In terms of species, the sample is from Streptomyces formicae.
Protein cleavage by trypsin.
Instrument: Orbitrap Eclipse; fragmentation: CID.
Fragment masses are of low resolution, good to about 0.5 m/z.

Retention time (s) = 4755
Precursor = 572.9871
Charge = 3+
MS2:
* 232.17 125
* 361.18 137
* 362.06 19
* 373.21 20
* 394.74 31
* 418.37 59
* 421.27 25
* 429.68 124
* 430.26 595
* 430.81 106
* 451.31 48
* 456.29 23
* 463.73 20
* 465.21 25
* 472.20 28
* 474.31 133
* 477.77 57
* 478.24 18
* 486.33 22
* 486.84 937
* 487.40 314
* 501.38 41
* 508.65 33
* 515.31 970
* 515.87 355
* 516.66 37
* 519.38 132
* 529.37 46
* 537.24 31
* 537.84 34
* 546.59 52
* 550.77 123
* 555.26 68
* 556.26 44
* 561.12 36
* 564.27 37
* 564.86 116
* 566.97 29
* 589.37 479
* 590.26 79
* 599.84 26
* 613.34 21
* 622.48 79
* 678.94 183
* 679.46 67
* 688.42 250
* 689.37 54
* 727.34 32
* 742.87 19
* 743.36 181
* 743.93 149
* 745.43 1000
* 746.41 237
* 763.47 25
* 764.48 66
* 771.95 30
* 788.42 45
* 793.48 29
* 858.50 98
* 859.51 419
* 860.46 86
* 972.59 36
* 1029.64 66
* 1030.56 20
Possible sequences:
1. (+304.21)-LTPGDALGVDLEGR [confident, 99%]
Chemical formula: C68[13C]7H126N18[15N]2O25
Cleavages seen: 11 of 13
From protein: Ribulose-5-phosphate 4-epimerase-related epimerase and aldolase (KY5_1763c, A0A291Q4W4)
Protein positions: 71-84
Peak annotations:
232.17  y2
361.18  y3
362.06  y3 M+1
418.37  b1
429.68  y8++
465.21  y9++
474.31  y4
486.84  b7++
501.38  b2-H2O
515.31  b8++
519.38  b2
564.86  b9++
589.37  y5
590.26  y5 M+1
599.84  y12++
622.48  b10++
678.94  b11++
688.42  y6
689.37  y6 M+1
743.36  b12++
745.43  y7
746.41  y7 M+1
771.95  b13++
788.42  b5
858.50  y8
859.51  b6
860.46  b6 M+1
972.59  b7
1029.64  b8
1030.56  b8 M+1